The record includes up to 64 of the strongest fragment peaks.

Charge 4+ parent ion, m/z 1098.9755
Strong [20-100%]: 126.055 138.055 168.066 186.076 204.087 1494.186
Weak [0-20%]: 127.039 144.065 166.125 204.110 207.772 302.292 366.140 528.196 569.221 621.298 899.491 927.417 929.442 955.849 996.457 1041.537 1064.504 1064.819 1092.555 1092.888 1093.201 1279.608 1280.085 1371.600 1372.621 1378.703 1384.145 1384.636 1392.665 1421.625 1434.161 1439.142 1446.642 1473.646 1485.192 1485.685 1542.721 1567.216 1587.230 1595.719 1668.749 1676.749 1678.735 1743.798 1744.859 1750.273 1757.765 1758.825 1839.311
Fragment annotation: nothing assigned
Best candidate: no confident match

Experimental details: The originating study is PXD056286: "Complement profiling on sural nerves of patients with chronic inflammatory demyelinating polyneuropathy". Source species: Homo sapiens. Sample details: material: sural nerve. The protease here was trypsin. Spectra were recorded on Q Exactive HF using HCD fragmentation.